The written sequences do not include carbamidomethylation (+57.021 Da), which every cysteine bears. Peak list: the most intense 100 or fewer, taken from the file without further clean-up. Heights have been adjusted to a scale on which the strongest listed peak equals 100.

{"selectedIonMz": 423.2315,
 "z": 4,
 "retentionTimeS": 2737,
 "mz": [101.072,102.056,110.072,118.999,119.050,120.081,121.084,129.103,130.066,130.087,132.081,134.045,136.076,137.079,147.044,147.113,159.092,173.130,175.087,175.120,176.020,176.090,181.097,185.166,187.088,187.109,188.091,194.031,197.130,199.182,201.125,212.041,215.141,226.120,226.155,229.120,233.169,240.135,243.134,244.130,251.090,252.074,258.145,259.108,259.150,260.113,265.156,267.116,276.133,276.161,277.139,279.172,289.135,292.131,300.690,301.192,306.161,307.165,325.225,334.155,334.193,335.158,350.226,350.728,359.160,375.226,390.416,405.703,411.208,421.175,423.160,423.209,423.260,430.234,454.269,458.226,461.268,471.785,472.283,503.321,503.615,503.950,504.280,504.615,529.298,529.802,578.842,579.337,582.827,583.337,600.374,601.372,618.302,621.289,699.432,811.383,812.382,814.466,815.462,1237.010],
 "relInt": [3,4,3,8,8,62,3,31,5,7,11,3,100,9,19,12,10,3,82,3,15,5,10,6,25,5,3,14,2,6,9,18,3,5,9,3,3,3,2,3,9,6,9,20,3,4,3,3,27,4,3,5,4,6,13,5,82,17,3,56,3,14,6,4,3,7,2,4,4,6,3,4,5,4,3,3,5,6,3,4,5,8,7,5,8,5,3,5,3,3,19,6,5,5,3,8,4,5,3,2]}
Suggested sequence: YQELVDKDVPKVEK (prob. 99%)
Elemental formula: C76H124N18O25 | Explained intensity: 31% | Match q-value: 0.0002 | Neutral mass: 1688.897 Da | Stretches of unproven order: Y1-Q2
Labelled peaks: immonium Q = 101.072 | immonium E = 102.056 | y1-H2O = 129.103 | y2-NH3^2 = 130.066 | y1-NH3 = 130.087 | immonium Y = 136.076 | immonium Y 13C = 137.079 | y1 = 147.113 | y2-H2O = 258.145 | y2-H2O 13C = 259.150 | y2 = 276.161 | b2 = 292.131 | y5^2 = 300.690 | y5^2 13C = 301.192 | internal-VPK = 325.225 | y6^2 = 350.226 | y6^2 13C = 350.728 | internal-DKD = 359.160 | y3 = 375.226 | b3 = 421.175 | internal-PKVE = 454.269 | internal-VDKD = 458.226 | y8^2 = 471.785 | y8^2 13C = 472.283 | y4 = 503.321 | y9^2 = 529.298 | y9^2 13C = 529.802 | y10^2 = 578.842 | y5-NH3 = 583.337 | y5 = 600.374 | y5 13C = 601.372 | y6 = 699.432 | y7 = 814.466 | y7 13C = 815.462

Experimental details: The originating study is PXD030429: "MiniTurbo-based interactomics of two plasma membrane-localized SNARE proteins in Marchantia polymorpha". The sample analysed here came from Marchantia polymorpha. Digestion enzyme: trypsin. Peptides were fragmented with HCD and the spectra were recorded on Q Exactive.